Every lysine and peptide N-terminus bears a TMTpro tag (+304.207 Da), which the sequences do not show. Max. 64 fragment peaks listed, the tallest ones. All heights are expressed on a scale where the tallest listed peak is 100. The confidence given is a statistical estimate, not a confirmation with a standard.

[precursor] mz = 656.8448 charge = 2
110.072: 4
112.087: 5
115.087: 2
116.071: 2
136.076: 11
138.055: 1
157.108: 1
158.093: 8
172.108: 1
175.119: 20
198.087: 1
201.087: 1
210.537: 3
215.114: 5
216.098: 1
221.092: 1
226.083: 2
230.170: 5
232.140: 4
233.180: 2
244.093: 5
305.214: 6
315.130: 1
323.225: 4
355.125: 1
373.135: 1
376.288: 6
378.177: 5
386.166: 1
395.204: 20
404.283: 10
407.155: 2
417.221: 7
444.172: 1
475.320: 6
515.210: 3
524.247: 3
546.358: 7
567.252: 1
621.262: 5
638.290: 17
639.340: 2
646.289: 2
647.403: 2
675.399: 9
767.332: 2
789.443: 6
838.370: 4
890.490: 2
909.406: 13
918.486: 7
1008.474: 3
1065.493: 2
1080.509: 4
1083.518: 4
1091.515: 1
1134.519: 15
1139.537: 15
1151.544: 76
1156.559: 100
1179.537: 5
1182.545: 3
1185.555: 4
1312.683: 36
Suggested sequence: VAAENQ(deam)YGR
Conf.: 99%
PTMs: deamidation on Q6
Precursor mass error: +0.5 ppm
Intensity explained: 44%
Bonds covered: 8 of 8
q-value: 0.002
Order taken from the database: none
Identified fragments: {"112.087": "immonium R-NH3", "136.076": "immonium Y", "157.108": "y1-H2O", "158.093": "y1-NH3", "175.119": "y1", "215.114": "y2-NH3", "232.140": "y2", "305.214": "intact tag", "315.130": "internal AEN", "355.125": "internal ENQ(deam)-H2O", "373.135": "internal ENQ(deam)", "376.288": "a1", "378.177": "y3-NH3", "386.166": "internal AAEN", "395.204": "y3", "404.283": "b1", "407.155": "internal NQ(deam)Y", "444.172": "internal AENQ(deam)", "475.320": "b2", "524.247": "y4", "546.358": "b3", "621.262": "y5-NH3", "638.290": "y5", "647.403": "a4", "675.399": "b4", "767.332": "y6", "789.443": "b5", "838.370": "y7", "890.490": "a6", "909.406": "y8", "918.486": "b6", "1312.683": "p"}

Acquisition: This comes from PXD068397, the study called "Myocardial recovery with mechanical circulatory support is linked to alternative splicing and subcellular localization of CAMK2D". The material is from Homo sapiens. Digest: trypsin. The data come from Q Exactive HF-X. Multiply charged fragments may be listed at their singly charged m/z, since the data were charge-deconvoluted.